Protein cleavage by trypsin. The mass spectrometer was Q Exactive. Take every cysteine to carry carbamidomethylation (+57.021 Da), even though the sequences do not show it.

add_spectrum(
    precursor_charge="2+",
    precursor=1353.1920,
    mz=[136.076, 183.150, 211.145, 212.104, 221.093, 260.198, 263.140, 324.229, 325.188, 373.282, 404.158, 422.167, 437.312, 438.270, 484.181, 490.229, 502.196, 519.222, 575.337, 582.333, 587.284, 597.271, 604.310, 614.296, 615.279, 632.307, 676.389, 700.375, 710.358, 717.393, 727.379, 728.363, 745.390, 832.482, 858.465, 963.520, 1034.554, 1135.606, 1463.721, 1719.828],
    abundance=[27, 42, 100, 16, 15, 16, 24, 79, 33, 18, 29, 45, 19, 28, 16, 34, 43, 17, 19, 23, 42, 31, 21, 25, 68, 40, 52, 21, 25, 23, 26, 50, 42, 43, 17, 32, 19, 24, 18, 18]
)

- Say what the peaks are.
  y2 +LK at 260.20; y3 +L at 373.28; y5 +SD at 575.34; y6 +T at 676.39; y8 +GV at 832.48; y9 +M at 963.52; y10 +A at 1034.55; y11 +T at 1135.61; b2 +YG at 221.09; b4 +SN at 422.17; b5 +P at 519.22; b6 +L at 632.31; b7 +I at 745.39; b8 +I at 858.47; b4-H2O at 404.16; b5-NH3 at 502.20; b6-H2O at 614.30; b6-NH3 at 615.28; b7-H2O at 727.38; b7-NH3 at 728.36; a6 at 604.31; a7 at 717.39; internal PL-CO at 183.15; internal PL at 211.15; internal NP at 212.10; internal PLI at 324.23; internal NPL at 325.19; internal PLII at 437.31; internal NPLI at 438.27; imm Y at 136.08

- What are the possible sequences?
  YGSNPLIIQGAGAGGDVTAMGVTSDLLK [secure]

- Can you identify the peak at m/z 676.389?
  Peak at m/z 676.389, assigned y6: the last 6 residues (TSDLLK), charge 1+.

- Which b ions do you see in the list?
  b2, b4, b5, b6, b7 and b8.

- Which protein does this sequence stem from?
  Homoserine dehydrogenase (NCU03935, Q7RZC2), residues 333 to 360.